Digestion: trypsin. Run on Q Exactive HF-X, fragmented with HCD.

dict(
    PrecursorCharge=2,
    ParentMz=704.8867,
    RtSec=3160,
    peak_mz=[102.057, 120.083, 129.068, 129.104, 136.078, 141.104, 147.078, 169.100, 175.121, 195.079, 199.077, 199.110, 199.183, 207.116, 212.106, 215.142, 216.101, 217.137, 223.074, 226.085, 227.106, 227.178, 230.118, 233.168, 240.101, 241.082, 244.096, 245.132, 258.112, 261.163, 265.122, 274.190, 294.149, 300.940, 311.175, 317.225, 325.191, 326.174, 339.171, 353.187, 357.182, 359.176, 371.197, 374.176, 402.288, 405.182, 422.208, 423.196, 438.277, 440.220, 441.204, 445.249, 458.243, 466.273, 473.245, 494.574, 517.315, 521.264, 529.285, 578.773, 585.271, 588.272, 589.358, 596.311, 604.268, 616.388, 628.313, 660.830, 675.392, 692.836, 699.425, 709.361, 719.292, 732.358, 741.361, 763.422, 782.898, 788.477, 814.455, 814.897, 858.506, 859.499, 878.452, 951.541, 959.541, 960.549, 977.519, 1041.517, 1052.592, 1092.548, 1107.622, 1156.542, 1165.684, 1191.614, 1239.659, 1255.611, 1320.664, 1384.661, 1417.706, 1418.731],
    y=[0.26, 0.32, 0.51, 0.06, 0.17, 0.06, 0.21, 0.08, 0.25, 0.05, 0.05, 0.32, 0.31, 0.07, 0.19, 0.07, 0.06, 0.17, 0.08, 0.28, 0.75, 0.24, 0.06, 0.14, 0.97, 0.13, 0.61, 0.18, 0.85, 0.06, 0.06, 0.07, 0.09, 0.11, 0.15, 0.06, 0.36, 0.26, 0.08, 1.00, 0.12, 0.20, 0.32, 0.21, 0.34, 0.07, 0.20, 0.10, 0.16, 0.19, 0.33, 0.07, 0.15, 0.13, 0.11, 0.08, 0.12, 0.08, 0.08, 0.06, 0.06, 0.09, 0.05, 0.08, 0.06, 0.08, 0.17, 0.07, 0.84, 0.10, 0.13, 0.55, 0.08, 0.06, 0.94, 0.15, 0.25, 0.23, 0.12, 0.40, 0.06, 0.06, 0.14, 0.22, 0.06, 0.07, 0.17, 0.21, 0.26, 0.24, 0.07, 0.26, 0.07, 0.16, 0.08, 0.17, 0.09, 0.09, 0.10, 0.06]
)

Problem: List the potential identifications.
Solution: ENITYIPNFVAK
How sure: very high

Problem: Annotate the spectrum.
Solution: 317.225 = y3, 675.392 = y6, 788.477 = y7, 951.541 = y8, 1052.592 = y9, 1165.684 = y10, 244.096 = b2, 357.182 = b3, 1092.548 = b9, 1191.614 = b10, 129.104 = y1-18, 226.085 = b2-18, 339.171 = b3-18, 440.220 = b4-18, 441.204 = b4-17, 604.268 = b5-17, 102.057 = a1, 216.101 = a2, 325.191 = int IPN, 359.176 = int PNF, 458.243 = int PNFV, 529.285 = int PNFVA, 120.083 = F immonium, 136.078 = Y immonium

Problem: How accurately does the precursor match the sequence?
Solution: The m/z calculates to 704.8772, so the error is +13.5 ppm.

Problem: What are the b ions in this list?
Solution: b2, b3, b9 and b10.

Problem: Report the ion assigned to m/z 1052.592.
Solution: m/z: 1052.592 | Ion: y9 | Description: the last 9 residues (TYIPNFVAK), charge 1+